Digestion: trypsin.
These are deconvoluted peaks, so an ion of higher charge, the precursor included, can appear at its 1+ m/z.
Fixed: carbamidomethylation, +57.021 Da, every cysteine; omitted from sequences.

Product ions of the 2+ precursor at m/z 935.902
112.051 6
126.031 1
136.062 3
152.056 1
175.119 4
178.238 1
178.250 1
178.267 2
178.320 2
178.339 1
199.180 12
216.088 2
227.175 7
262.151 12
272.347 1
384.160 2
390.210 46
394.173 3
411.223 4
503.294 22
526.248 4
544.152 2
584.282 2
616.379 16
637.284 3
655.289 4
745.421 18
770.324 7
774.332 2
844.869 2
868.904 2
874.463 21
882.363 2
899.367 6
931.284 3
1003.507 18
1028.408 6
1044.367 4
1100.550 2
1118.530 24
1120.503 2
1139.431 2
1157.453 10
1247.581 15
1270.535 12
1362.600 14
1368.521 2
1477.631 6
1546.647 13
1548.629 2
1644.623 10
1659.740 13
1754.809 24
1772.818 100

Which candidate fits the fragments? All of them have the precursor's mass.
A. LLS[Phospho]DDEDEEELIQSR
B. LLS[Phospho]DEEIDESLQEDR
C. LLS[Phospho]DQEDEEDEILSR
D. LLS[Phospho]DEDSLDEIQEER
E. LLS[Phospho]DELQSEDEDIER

A (LLS[Phospho]DDEDEEELIQSR).

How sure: very high
Annotation:
- y3, 390.210
- y9, 1118.530
- y4, 503.294
- y7, 874.463
- y6, 745.421
- y8, 1003.507
- y5, 616.379
- y10, 1247.581
- y11, 1362.600
- y14-H3PO4, 1659.740
- y13-H3PO4, 1546.647
- b11-H3PO4, 1270.535
- y2, 262.151
- a2, 199.180
- y13, 1644.623
- b10-H3PO4, 1157.453
- b2, 227.175
- b7-H3PO4, 770.324
- y12, 1477.631
- b9-H3PO4, 1028.408
- b8-H3PO4, 899.367
- y1, 175.119
- b5-H3PO4, 526.248
- b6-H3PO4, 655.289
- b4-H3PO4, 411.223
- b3, 394.173
- b11, 1368.521